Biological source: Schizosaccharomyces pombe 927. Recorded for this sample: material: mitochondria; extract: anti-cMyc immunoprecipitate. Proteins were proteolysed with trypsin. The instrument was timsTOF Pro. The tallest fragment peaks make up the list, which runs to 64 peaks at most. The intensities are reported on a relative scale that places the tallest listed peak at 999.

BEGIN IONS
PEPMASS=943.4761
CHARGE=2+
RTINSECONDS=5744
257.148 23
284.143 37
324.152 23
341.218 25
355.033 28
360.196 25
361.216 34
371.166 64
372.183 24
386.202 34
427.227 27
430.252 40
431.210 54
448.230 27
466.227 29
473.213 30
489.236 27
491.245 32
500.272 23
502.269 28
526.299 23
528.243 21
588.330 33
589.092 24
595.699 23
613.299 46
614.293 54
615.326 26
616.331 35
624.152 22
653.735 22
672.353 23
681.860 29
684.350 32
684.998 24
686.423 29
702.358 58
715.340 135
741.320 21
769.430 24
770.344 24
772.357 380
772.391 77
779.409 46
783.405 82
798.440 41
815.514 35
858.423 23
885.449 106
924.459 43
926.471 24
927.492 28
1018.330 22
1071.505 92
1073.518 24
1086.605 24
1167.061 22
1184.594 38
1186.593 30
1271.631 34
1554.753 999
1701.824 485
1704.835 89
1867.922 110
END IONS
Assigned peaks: y(14) at 1554.75, y(15) at 1701.82, y(7) at 772.36, y(6) at 715.34, y(8) at 885.45, y(10) at 1071.51, b(6) at 702.36, FPW internal at 431.21, PWSLE internal at 613.30, y(9)-H2O at 924.46, y(11) at 1184.59, y(12) at 1271.63, b(6)-H2O at 684.35, y(4) at 489.24, b(5) at 615.33, y(3) at 360.20, b(8)-H2O at 926.47
Candidate peptides: {"AIFPWSLEGLGPEEANR": "firm"}
Mods: none; Theoretical neutral mass: 1884.9370 Da; Intensity explained: 62%; Backbone bonds with an ion: 10 of 16; Protein match: Meiotically up-regulated gene 86 protein (mug86, O14201); Position in protein: 280-296; Residues whose order the peaks leave open: A1-I2, P4-W5, E8-G9, P12-E13, A15-R17